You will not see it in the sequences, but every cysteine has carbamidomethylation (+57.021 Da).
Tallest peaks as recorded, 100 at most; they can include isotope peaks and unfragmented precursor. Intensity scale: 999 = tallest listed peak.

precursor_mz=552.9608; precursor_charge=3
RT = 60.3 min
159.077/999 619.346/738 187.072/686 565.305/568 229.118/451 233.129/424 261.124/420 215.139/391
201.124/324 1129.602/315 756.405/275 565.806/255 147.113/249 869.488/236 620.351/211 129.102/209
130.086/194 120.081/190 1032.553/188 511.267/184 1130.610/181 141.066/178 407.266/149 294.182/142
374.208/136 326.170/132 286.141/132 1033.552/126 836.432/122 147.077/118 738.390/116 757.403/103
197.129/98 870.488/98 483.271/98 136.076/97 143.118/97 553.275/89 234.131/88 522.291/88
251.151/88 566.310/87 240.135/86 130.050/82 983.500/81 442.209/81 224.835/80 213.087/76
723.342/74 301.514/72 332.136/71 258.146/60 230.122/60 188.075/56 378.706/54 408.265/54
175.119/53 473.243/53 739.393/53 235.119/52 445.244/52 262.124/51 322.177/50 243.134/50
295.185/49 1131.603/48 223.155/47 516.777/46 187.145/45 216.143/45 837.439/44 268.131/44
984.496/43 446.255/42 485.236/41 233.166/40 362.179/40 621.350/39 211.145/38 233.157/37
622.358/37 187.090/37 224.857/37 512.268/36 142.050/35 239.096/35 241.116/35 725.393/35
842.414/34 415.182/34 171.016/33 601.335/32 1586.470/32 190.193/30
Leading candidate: DAVELPYLHPDLFK
How sure: confident
Also possible: none
PTMs: none; Mass error: +2.8 ppm; Bond coverage: 12 of 13; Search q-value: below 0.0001; Observed mass: 1655.861 Da; Order not fixed by the main ion series: D1-A2
Labelled peaks: {"120.081": "imm F", "129.102": "y1-18", "130.086": "y1-17", "136.076": "imm Y", "147.113": "y1", "159.077": "a2", "187.072": "b2", "188.075": "b2 M+1", "201.124": "internal VE-28", "211.145": "internal LP", "213.087": "internal PD", "215.139": "internal EL-28", "216.143": "internal EL-28 M+1", "223.155": "internal LH-28", "229.118": "internal VE", "230.122": "internal VE M+1", "233.129": "internal PY-28", "234.131": "internal PY-28 M+1", "235.119": "internal HP", "243.134": "internal EL", "251.151": "internal LH", "258.146": "a3", "261.124": "internal PY", "268.131": "b3-18", "286.141": "b3", "294.182": "y2", "295.185": "y2 M+1", "326.170": "internal PDL", "374.208": "internal LPY", "378.706": "y6^2", "407.266": "y3", "415.182": "b4", "473.243": "internal PDLF", "511.267": "internal PYLH", "512.268": "internal PYLH M+1", "516.777": "y8^2", "522.291": "y4", "565.305": "y9^2", "565.806": "y9^2 M+1", "566.310": "y9^2 M+2", "601.335": "y5-18", "619.346": "y5", "620.351": "y5 M+1", "621.350": "y5 M+2", "723.342": "internal PYLHPD", "738.390": "y6-18", "739.393": "y6-18 M+1", "756.405": "y6", "757.403": "y6 M+1", "869.488": "y7", "870.488": "y7 M+1", "1032.553": "y8", "1033.552": "y8 M+1", "1129.602": "y9", "1130.610": "y9 M+1", "1131.603": "y9 M+2"}

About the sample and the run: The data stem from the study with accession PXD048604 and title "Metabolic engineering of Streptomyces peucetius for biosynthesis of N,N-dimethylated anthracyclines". The sample is from Streptomyces peucetius subsp. caesius. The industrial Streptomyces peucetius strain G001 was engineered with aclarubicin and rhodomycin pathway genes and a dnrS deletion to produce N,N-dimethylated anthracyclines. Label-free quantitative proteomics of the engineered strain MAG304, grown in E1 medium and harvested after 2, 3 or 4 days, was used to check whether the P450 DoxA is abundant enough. For digestion, trypsin was used. Instrument: Q Exactive HF, HCD.